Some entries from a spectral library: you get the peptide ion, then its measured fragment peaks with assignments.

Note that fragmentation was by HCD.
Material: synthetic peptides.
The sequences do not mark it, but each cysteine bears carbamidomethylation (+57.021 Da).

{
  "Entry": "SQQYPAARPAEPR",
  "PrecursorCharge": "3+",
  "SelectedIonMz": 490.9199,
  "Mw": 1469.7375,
  "ions": [[105.066,11],[136.076,7,"Imm-Y"],[141.102,3,"int PA-CO"],[164.034,4],[169.097,4,"int PA"],[175.119,14,"y1+"],[181.061,11],[199.072,5,"b2-NH3+"],[216.098,22,"b2+"],[246.124,5],[247.107,8],[254.161,3,"y2-H2O+"],[255.145,9,"y2-NH3+"],[264.134,9],[272.172,100,"y2+"],[322.183,4],[327.130,5,"b3-NH3+"],[344.156,5,"b3+"],[379.209,5],[396.236,4,"int PAAR"],[434.244,5,"y8++"],[474.257,8,"y9-NH3++"],[482.770,37,"y9++"],[564.302,20,"y10++"],[569.305,13,"y5+"],[580.321,3],[619.326,3,"y11-H2O++"],[619.820,8,"y11-NH3++"],[628.331,25,"y11++"],[665.373,6],[683.847,6,"y12-NH3++"],[693.368,16],[779.417,3,"y7-NH3+"],[828.439,3],[850.453,3,"y8-NH3+"],[856.432,6],[947.507,6,"y9-NH3+"],[956.496,6],[967.467,3],[984.491,9]]
}
P(correct): 99%

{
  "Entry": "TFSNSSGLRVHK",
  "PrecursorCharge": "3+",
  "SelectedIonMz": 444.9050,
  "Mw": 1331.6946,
  "ions": [[110.071,5,"Imm-H"],[120.081,28,"Imm-F"],[129.102,10,"y1-H2O+"],[130.086,6,"y1-NH3+"],[147.113,9,"y1+"],[157.061,4],[174.087,3,"int SN-CO"],[176.107,5],[177.102,5],[202.082,13,"int SN"],[207.113,4],[221.128,100,"a2+"],[249.123,10,"b2+"],[266.161,3,"y2-H2O+"],[284.171,4,"y2+"],[433.255,4,"y8-H2O++"],[442.259,8,"y8++"],[443.200,5],[455.746,6],[469.743,4],[478.749,4],[489.278,4],[490.771,4,"y9-NH3++"],[499.281,9,"y9++"],[525.279,6],[533.791,18,"y10-H2O++"],[542.796,48,"y10++"],[547.788,3],[556.284,4],[604.305,5],[607.325,4,"y11-H2O++"],[616.331,6,"y11++"],[702.354,3],[709.446,8,"y6+"],[755.415,3],[796.479,10,"y7+"],[801.420,4],[883.512,14,"y8+"],[938.480,8],[956.491,6]]
}
P(correct): 99%

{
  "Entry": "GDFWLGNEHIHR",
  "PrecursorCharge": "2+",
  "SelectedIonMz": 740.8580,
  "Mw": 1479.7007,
  "ions": [[110.071,7,"Imm-H"],[120.081,68,"Imm-F"],[130.065,4],[159.092,100,"Imm-W"],[175.087,8],[175.119,33,"y1+"],[187.087,3],[241.118,3],[251.150,5,"int HI"],[252.146,6],[255.149,4],[272.176,8],[286.140,4],[295.150,7,"y2-NH3+"],[306.160,11,"int FW-CO"],[312.178,29,"y2+"],[320.124,18,"b3+"],[334.155,11,"int FW"],[425.262,14,"y3+"],[431.718,6,"y7++"],[438.173,11,"int GNEH"],[460.197,8],[461.185,4],[478.209,9,"a4+"],[488.261,5,"y8++"],[506.203,12,"b4+"],[523.262,9],[551.257,19],[562.321,25,"y4+"],[572.786,4,"y9-NH3++"],[664.340,6],[688.320,6],[691.363,7,"y5+"],[802.397,4],[805.406,10,"y6+"],[845.403,13,"y7-NH3+"],[862.427,89,"y7+"],[958.485,9,"y8-NH3+"],[975.511,54,"y8+"],[1161.591,10,"y9+"]]
}
P(correct): 99%

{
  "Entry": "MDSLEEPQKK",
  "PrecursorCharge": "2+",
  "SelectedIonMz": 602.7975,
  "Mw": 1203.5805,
  "ions": [[129.102,10,"y1-H2O+"],[130.087,4,"y1-NH3+"],[147.113,13,"y1+"],[201.069,5],[219.080,12,"a2+"],[247.075,34,"b2+"],[275.208,7,"y2+"],[276.170,4],[316.096,10,"b3-H2O+"],[334.106,25,"b3+"],[354.213,13,"int PQK"],[401.185,10],[419.196,8,"a4+"],[429.180,9,"b4-H2O+"],[436.247,4,"y7++"],[445.193,3,"int DSLE"],[447.190,5,"b4+"],[465.257,6],[470.759,7,"y8-H2O++"],[479.764,100,"y8++"],[500.319,39,"y4+"],[537.278,33,"y9++"],[558.224,3,"b5-H2O+"],[563.284,7],[576.235,9,"b5+"],[584.789,4],[593.793,55,"precursor-H2O++"],[611.351,9,"y5-H2O+"],[629.361,28,"y5+"],[705.276,8,"b6+"],[740.394,5,"y6-H2O+"],[758.404,52,"y6+"],[871.488,17,"y7+"],[929.503,11],[930.388,4,"b8+"],[958.520,38,"y8+"],[1019.442,4],[1058.476,3,"b9+"],[1073.547,26,"y9+"],[1076.496,4]]
}
P(correct): 99%